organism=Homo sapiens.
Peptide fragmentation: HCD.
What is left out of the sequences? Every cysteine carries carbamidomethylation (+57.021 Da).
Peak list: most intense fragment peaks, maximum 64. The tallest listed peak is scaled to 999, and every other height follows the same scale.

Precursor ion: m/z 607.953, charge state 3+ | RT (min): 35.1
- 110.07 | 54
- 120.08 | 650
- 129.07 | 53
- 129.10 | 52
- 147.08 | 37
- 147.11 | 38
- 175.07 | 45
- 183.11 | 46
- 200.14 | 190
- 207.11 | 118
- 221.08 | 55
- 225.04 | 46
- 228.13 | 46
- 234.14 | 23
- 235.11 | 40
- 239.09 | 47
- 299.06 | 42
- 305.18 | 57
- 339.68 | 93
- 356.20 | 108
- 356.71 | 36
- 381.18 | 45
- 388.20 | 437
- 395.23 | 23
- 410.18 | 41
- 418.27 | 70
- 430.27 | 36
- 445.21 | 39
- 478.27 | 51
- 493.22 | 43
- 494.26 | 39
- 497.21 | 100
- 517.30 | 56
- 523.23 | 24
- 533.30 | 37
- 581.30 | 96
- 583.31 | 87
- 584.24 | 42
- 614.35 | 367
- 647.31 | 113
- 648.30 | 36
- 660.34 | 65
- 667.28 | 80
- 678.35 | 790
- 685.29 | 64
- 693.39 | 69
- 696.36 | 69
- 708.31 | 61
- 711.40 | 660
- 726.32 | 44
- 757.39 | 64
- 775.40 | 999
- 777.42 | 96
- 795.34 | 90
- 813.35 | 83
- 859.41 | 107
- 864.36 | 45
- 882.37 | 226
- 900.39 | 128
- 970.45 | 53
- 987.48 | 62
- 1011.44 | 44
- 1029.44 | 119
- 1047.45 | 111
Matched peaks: y1+ +K (147.11) | y2+ +S (234.14) | y3+ +M[Oxidation] (381.18) | y4+ +L (494.26) | y5+ +S (581.30) | y6+ +P (678.35) | y6++ (339.68) | y7+ +P (775.40) | y7++ (388.20) | b2+ +SS (175.07) | b5+ +GQH (497.21) | b6+ +S (584.24) | b7+ +T (685.29) | b8+ +Q (813.35) | b9+ +S (900.39) | b10+ +F (1047.45) | y1-H2O+ (129.10) | y4-CH4SO+ (430.27) | y5-CH4SO+ (517.30) | y6-CH4SO+ (614.35) | y6-H2O+ (660.34) | y7-CH4SO+ (711.40) | y7-H2O+ (757.39) | b7-H2O+ (667.28) | b8-H2O+ (795.34) | b9-H2O+ (882.37) | b10-H2O+ (1029.44) | a2+ (147.08) | int SF-CO (207.11) | int SF (235.11) | int PPSL (395.23) | int SGQH (410.18) | int PSLM[Oxidation] (445.21) | H immonium (110.07) | F immonium (120.08)
Peptide call: SSGQHSTQSFPPSLM[Oxidation]SK (0.99)
Modified residues: oxidation on M15; Molecular formula: C76H120N22O28S; Matched intensity: 76%; Protein's organism: Homo sapiens; Precursor neutral mass: 1820.837 Da; Order not fixed by the main ion series: G3-H5